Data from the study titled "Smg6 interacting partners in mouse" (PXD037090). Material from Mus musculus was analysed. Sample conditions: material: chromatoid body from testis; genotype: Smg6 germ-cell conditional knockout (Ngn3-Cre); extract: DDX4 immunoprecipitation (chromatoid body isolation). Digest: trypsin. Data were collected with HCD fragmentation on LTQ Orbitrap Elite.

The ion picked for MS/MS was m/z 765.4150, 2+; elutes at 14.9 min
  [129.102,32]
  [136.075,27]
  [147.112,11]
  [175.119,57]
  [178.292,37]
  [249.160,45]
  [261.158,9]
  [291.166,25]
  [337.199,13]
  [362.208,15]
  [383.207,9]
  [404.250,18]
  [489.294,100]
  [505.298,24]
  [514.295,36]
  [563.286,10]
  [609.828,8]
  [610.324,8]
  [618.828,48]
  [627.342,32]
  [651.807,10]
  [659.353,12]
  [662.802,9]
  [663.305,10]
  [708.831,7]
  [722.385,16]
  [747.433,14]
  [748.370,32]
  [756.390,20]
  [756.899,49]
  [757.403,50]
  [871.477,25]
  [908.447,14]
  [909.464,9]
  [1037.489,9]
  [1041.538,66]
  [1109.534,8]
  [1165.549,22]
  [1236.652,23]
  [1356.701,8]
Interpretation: YIPERGPLDKWR (90%)
Mods: none
Precursor error: +0.3 ppm
Explained intensity: 59%
Backbone bonds with an ion: 5 of 11
From protein: Large ribosomal subunit protein uL16-like (Rpl10l, P86048)
Residues: 199-210
Neutral mass: 1528.815 Da
Stretches of unproven order: Y1-I2, P3-E4, G6-D9, K10-W11
Marked peaks:
  [129.102,32] = n/a
  [136.075,27] = immonium Y
  [147.112,11] = n/a
  [175.119,57] = y1
  [178.292,37] = n/a
  [249.160,45] = a2
  [261.158,9] = n/a
  [291.166,25] = n/a
  [337.199,13] = n/a
  [362.208,15] = n/a
  [383.207,9] = PER internal
  [404.250,18] = n/a
  [489.294,100] = y3
  [505.298,24] = n/a
  [514.295,36] = y8++
  [563.286,10] = n/a
  [609.828,8] = n/a
  [610.324,8] = n/a
  [618.828,48] = y10-NH3++
  [627.342,32] = y10++
  [651.807,10] = n/a
  [659.353,12] = b5
  [662.802,9] = n/a
  [663.305,10] = n/a
  [708.831,7] = n/a
  [722.385,16] = n/a
  [747.433,14] = n/a
  [748.370,32] = n/a
  [756.390,20] = n/a
  [756.899,49] = precursor-NH3++
  [757.403,50] = precursor-NH3++ iso1
  [871.477,25] = y7
  [908.447,14] = n/a
  [909.464,9] = n/a
  [1037.489,9] = n/a
  [1041.538,66] = b9
  [1109.534,8] = n/a
  [1165.549,22] = n/a
  [1236.652,23] = y10-NH3
  [1356.701,8] = n/a